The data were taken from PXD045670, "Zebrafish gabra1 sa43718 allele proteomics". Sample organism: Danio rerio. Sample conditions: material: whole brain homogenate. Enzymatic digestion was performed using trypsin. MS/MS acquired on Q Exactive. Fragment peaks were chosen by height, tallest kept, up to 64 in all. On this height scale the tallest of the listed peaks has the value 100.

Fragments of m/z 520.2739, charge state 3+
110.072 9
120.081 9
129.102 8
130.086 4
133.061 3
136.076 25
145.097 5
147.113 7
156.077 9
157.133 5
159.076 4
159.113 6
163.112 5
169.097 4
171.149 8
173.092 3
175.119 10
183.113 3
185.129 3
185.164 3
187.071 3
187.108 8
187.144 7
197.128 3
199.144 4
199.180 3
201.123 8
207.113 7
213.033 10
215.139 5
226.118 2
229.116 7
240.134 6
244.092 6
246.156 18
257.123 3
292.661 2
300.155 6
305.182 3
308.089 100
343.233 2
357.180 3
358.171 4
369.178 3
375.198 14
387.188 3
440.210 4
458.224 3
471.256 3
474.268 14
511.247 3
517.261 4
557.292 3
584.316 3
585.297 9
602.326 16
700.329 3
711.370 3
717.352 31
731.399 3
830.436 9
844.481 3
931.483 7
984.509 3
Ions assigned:
175.119  y1 +R
246.156  y2 +A
375.198  y3 +E
474.268  y4 +V
602.326  y5 +Q
717.352  y6 +D
830.436  y7 +L
931.483  y8 +T
187.108  b2 +VS
557.292  b6
358.171  y3-17
584.316  y5-18
585.297  y5-17
292.661  y5-18^2
700.329  y6-17
984.509  y9-18
169.097  b2-18
240.134  b3-18
711.370  b8-18
159.113  a2
300.155  int. ALD
387.188  int. SALD
458.224  int. TLDQ
Hits:
* VSALDAATLDQVEAR - 0.99
Theoretical neutral mass: 1557.7999 Da | Cleavages seen: 10 of 14 | Source protein: Dynactin subunit 2 (dctn2, Q7T3H1) | Protein positions: 272-286 | Organism: Danio rerio | Precursor neutral mass: 1557.800 Da